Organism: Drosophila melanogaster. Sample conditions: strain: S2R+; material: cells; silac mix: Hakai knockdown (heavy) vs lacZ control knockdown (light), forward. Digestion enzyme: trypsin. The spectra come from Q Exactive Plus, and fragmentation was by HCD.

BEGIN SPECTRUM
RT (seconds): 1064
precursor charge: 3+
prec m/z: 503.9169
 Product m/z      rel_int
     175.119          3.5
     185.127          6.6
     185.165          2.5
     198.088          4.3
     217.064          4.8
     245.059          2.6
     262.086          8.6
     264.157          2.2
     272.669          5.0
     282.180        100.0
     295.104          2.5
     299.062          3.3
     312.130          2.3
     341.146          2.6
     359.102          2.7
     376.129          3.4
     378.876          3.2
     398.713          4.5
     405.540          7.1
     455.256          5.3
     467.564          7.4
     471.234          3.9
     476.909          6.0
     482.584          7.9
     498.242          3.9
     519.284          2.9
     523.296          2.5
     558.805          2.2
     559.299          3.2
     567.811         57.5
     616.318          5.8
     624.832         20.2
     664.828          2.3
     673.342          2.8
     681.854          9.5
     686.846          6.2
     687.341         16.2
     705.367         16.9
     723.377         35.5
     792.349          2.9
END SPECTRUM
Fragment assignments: y9++ (567.811) | y10++ (624.832) | y11++ (681.854) | b2+ (262.086) | p-CH4SO+++ (482.584) | y10-NH3++ (616.318) | y7++ (455.256) | y4++ (272.669) | y6++ (398.713) | b2-CH4SO+ (198.088) | p-NH3+++ (498.242) | y1+ (175.119) | b3+ (376.129) | y9-NH3++ (559.299) | y9+++ (378.876) | y8++ (519.284) | y11-NH3++ (673.342) | b3-NH3+ (359.102) | b2-NH3+ (245.059) | b3-CH4SO+ (312.130) | y9-H2O++ (558.805) | y4-NH3++ (264.157)
Peptide: M[Oxidation]NNPQLHDVNRR
ID confidence: 99%
Elemental formula: C60H100N24O20S
Calculated monoisotopic mass: 1508.7266 Da
Matched intensity: 42%
Backbone bonds with an ion: 8 of 11
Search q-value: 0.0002
From protein: Sorting nexin (SH3PX1, Q9NCC3)
Residues: 501-512
Residues the ladder does not order: H7-D8, V9-R11